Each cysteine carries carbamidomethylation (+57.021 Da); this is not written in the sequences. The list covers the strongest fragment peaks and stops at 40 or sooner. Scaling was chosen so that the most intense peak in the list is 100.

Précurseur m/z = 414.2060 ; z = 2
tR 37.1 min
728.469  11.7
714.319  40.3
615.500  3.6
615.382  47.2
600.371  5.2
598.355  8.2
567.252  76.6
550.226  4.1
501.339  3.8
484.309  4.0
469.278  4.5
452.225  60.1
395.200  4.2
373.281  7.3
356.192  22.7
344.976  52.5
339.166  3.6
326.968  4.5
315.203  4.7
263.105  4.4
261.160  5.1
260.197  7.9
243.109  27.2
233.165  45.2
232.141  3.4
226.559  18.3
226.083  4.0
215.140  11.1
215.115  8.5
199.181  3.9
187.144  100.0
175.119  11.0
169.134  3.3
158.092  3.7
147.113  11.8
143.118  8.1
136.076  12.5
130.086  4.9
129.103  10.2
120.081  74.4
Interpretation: LFDGYGR - 0.99
Modified residues: none
Molecular formula: C38H54N10O11
Calculated mass: 826.3974 Da
Error: +0.1 ppm
Share of listed intensity explained: 47%
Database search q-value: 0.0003
Measured neutral mass: 826.397 Da
Order taken from the database: none
Peak labels:
* 567.25 = y5
* 120.08 = immonium F
* 452.23 = y4
* 233.17 = a2
* 714.32 = y6
* 136.08 = immonium Y
* 175.12 = y1
* 215.12 = y2-NH3
* 261.16 = b2
* 263.11 = internal-FD
* 395.20 = y3
* 550.23 = y5-NH3
* 158.09 = y1-NH3
* 232.14 = y2

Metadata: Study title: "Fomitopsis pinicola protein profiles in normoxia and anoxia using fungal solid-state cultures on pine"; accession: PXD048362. The material is from Fomitopsis pinicola. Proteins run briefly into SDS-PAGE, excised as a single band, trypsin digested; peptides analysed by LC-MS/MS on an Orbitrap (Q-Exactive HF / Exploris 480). Protease used: trypsin. Measured on Orbitrap Exploris 480.